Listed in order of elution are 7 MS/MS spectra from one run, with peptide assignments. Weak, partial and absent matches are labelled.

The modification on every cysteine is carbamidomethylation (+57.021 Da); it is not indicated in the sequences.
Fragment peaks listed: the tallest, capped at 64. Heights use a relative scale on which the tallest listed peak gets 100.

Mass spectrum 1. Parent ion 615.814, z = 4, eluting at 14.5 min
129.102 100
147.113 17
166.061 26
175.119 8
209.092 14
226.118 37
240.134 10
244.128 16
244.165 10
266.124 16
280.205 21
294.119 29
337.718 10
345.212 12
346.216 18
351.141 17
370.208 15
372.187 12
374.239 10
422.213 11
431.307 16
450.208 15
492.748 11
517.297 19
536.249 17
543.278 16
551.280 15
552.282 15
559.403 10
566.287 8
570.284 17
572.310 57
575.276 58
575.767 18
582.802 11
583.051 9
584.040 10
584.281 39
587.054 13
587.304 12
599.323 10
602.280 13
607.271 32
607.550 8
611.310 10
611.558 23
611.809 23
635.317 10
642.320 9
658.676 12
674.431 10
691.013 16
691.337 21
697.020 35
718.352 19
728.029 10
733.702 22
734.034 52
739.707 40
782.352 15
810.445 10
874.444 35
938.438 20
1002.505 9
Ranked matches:
- DKQDEEQRLKEEEEDKKRK: 0.90
PTMs: none | Source protein: Calreticulin (CALR, P27797) | Location: 359-377
Assignments: 129.102 y1-H2O, 739.707 y17+++, 226.118 b2-H2O, 697.020 y16+++, 611.809 precursor-NH3++++ 13C, 611.558 precursor-NH3++++, 280.205 y4++, 691.337 b11-H2O++, 147.113 y1, 244.128 b2, 431.307 y3, 587.054 y18++++, 587.304 y18++++ 13C, 372.187 b3, 658.676 y15+++, 337.718 y5++, 611.310 precursor-H2O++++, 559.403 y4, 674.431 y5

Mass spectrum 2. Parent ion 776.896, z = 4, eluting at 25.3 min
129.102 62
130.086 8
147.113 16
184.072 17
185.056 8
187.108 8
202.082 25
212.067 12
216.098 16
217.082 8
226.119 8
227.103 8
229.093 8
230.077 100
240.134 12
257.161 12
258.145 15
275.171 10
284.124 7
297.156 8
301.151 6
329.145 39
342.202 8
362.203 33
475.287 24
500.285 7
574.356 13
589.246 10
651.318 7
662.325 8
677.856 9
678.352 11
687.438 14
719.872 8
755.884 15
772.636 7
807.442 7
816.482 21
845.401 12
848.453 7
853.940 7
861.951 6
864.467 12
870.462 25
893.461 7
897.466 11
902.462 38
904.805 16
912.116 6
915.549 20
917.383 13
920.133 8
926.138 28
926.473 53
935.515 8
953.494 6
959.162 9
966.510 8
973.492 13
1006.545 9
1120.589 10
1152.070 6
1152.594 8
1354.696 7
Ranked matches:
- NDVSEEKDQKKPENEM(ox)SGKVELVLSQK: 0.99
PTMs: oxidation on M16 | Source protein: LIM and calponin homology domains-containing protein 1 (LIMCH1, Q9UPQ0) | Location: 686-712
Assignments: 230.077 b2, 129.102 y1-H2O, 926.473 y24+++ 13C, 329.145 b3, 902.462 y16++, 362.203 y3, 926.138 y24+++, 202.082 a2, 870.462 y16-CH4SO++, 475.287 y4, 816.482 y7, 915.549 y8, 147.113 y1, 216.098 internal-SQ, 258.145 y2-NH3, 687.438 y6, 917.383 b8, 574.356 y5, 212.067 b2-H2O, 257.161 y2-H2O, 275.171 y2, 959.162 y25+++, 130.086 y1-NH3, 187.108 internal-VS, 217.082 internal-SE, 342.202 internal-VEL, 227.103 internal-PE, 966.510 y17++, 893.461 y16-H2O++, 772.636 precursor-NH3++++, 853.940 y15++, 500.285 internal-KDQK, 651.318 b11++, 301.151 a3

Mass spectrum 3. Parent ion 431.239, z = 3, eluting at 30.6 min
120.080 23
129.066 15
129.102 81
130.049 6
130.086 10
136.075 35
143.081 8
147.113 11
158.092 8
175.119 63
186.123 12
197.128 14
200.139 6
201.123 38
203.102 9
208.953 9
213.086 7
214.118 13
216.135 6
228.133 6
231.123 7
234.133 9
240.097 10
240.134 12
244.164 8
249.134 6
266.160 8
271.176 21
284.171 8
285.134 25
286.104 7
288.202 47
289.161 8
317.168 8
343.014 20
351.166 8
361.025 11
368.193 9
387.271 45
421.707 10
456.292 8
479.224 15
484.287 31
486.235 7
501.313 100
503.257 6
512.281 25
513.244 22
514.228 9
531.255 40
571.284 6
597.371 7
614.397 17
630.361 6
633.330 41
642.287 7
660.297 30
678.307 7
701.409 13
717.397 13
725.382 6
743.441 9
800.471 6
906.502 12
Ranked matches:
- Q(deam)QKYEINVLR: 0.80
- QQ(deam)KYEINVLR: 0.20
Source protein: Troponin T, cardiac muscle (TNNT2, P45379) | Location: 266-275
Assignments for the first candidate: 501.313 y4, 175.119 y1, 288.202 y2, 387.271 y3, 531.255 b4-H2O, 136.075 imm(Y), 484.287 y4-NH3, 660.297 b5-H2O, 271.176 y2-NH3, 614.397 y5, 214.118 internal-NV, 186.123 internal-NV-CO, 906.502 y7, 240.097 b2-H2O, 368.193 b3-H2O, 743.441 y6, 158.092 y1-NH3, 597.371 y5-NH3, 678.307 b5, 200.139 internal-IN-CO, 228.133 internal-IN

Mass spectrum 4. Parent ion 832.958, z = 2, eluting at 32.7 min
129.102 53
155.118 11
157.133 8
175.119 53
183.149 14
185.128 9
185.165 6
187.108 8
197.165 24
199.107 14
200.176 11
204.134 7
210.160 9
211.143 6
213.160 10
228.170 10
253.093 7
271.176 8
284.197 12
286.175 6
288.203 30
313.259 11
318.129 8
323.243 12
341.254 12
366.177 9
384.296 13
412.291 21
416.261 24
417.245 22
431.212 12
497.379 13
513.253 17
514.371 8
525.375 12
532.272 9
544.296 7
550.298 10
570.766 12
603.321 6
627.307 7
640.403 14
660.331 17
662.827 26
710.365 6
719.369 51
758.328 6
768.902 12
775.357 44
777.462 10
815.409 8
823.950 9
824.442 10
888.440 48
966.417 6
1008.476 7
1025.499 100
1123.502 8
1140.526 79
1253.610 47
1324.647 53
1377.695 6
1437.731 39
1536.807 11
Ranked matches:
- KVLAIDHLNEDQ(deam)LR: 0.60
- KVLAIDHLN(deam)EDQLR: 0.40
Source protein: Troponin T, cardiac muscle (TNNT2, P45379) | Location: 227-240
Assignments for the first candidate: 1025.499 y8, 1140.526 y9, 1324.647 y11, 175.119 y1, 719.369 y12++, 888.440 y7, 1253.610 y10, 775.357 y6, 1437.731 y12, 288.203 y2, 662.827 y11++, 417.245 y3, 412.291 b4, 513.253 y8++, 640.403 b6, 497.379 a5, 384.296 a4, 341.254 b3, 768.902 y13++, 323.243 b3-H2O, 525.375 b5, 284.197 internal-VLA, 570.766 y9++, 200.176 a2, 313.259 a3, 1536.807 y13, 213.160 internal-VL, 777.462 b7, 228.170 b2, 824.442 precursor-NH3++, 210.160 b2-H2O, 532.272 y4, 185.128 internal-LA, 366.177 internal-IDH, 823.950 precursor-H2O++, 271.176 y2-NH3, 157.133 internal-LA-CO, 1123.502 y9-NH3, 253.093 internal-DH, 627.307 y10++, 1008.476 y8-NH3, 710.365 y12-H2O++, 758.328 y6-NH3, 185.165 internal-VL-CO, 211.143 b2-NH3, 1377.695 b12

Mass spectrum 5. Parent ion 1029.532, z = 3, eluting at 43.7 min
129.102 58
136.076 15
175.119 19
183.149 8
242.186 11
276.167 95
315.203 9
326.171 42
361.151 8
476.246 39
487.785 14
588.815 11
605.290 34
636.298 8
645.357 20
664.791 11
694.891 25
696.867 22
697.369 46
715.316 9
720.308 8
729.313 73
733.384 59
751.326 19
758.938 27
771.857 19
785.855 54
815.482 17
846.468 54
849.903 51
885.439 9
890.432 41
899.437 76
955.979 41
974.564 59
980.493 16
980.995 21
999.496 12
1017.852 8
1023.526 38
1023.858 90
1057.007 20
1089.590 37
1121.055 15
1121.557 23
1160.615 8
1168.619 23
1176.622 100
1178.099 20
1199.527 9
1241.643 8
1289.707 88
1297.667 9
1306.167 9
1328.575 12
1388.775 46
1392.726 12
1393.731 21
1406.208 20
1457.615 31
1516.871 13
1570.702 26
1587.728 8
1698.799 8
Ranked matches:
- YSQKEDRYEEEIKVLSDKLKEAETR: 0.99
PTMs: none | Source protein: Tropomyosin alpha-1 chain (TPM1, P09493) | Location: 214-238
Assignments: 1176.622 y10, 276.167 y2, 1023.858 precursor-NH3+++, 1289.707 y11, 899.437 b14++, 729.313 b11++, 974.564 y8, 733.384 y6, 785.855 b12++, 846.468 y7, 849.903 b13++, 1388.775 y12, 955.979 b15++, 890.432 b14-H2O++, 476.246 y4, 1023.526 precursor-H2O+++, 1089.590 y9, 605.290 y5, 1457.615 b11, 758.938 y13++, 1570.702 b12, 694.891 y12++, 1121.557 b18++ 13C, 1168.619 y19++, 645.357 y11++, 1057.007 b17++, 1406.208 b23++, 751.326 b6, 175.119 y1, 815.482 y14++, 136.076 imm(Y), 1121.055 b18++, 487.785 y8++, 1516.871 y13, 999.496 b16++, 1328.575 b10, 588.815 y10++, 242.186 internal-IK, 664.791 b10++, 1306.167 b21++, 1199.527 b9, 720.308 b11-H2O++, 1698.799 b13, 636.298 b5, 1241.643 b20++, 361.151 b3-H2O

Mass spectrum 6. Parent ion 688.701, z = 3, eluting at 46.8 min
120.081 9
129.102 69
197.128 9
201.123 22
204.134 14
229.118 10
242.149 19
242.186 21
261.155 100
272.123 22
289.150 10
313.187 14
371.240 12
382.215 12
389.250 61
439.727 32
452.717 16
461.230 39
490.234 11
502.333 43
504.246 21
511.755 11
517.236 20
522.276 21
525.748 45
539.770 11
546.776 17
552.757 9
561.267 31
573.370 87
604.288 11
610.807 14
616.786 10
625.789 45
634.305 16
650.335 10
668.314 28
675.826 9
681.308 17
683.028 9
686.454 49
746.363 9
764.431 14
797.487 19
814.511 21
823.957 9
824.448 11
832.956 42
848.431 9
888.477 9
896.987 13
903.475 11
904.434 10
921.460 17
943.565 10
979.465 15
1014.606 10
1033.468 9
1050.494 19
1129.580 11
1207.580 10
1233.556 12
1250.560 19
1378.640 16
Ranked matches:
- (carb)-DLQHRLDEAEQIALKGGK: 0.50
- (carb)-DLQHRLDEAEQLALKGGK: 0.50
Assignments for the first candidate: 261.155 y3, 573.370 y6, 129.102 y1-H2O, 389.250 y4, 686.454 y7, 525.748 b8++, 625.789 b10++, 502.333 y5, 832.956 y15++, 461.230 b7++, 561.267 b9++, 272.123 b2, 201.123 internal-LD-CO, 814.511 y8, 242.186 internal-LK, 522.276 internal-HRLD, 517.236 b8-NH3++, 797.487 y8-NH3, 1050.494 b8, 242.149 internal-LQ, 1250.560 b10, 681.308 b11-NH3++, 921.460 b7, 1378.640 b11, 452.717 b7-NH3++, 764.431 y14++, 204.134 y2, 313.187 internal-QIA, 896.987 y16++, 371.240 y4-H2O, 1233.556 b10-NH3, 824.448 y15-NH3++, 904.434 b7-NH3, 616.786 b10-H2O++, 229.118 internal-LD, 1033.468 b8-NH3, 823.957 y15-H2O++, 888.477 y16-NH3++, 746.363 b12++, 552.757 b9-NH3++, 683.028 precursor-NH3+++

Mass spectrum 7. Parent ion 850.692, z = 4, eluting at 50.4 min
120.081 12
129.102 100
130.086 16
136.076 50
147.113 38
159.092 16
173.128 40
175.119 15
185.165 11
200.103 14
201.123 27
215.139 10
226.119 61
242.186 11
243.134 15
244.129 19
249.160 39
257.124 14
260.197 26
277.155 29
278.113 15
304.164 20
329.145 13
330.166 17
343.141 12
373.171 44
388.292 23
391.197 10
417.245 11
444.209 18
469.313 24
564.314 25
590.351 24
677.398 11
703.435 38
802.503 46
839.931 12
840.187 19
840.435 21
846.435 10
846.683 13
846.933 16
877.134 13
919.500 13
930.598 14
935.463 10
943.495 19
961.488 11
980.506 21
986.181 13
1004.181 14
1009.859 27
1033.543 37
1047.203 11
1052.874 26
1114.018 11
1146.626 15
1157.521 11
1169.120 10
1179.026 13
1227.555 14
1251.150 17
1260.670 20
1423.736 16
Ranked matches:
- (carb)-SLEAQAEKYSQKEDRYEEEIKVLSDKLK: 0.90
PTMs: carbamylation on the N-terminus | Source protein: Tropomyosin alpha-1 chain (TPM1, P09493) | Location: 206-233
Assignments: 129.102 y1-H2O, 226.119 b2-H2O, 136.076 imm(Y), 802.503 y7, 373.171 b3, 703.435 y6, 147.113 y1, 1009.859 y25+++, 260.197 y2, 1052.874 y26+++, 590.351 y5, 388.292 y3, 244.129 b2, 943.495 y23+++, 444.209 b4, 130.086 y1-NH3, 846.933 precursor-NH3++++ 13C2, 930.598 y8, 986.181 y24+++, 846.683 precursor-NH3++++ 13C, 1179.026 b19++, 329.145 internal-EAQ, 242.186 y2-H2O, 846.435 precursor-NH3++++, 1169.120 y19++

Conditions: The biological source of the sample is Homo sapiens. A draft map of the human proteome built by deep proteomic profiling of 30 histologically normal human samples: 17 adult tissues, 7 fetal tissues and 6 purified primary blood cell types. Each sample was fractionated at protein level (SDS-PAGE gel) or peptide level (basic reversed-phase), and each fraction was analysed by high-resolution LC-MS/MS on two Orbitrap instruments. Conditions of this sample: clinical group: histologically normal; time: fetal; material: heart; extract: basic reversed-phase peptide fractionation; method: basic reversed-phase fractionation, LTQ Orbitrap Elite; fraction: 21. Proteolysis was carried out with trypsin. Fragmented using HCD.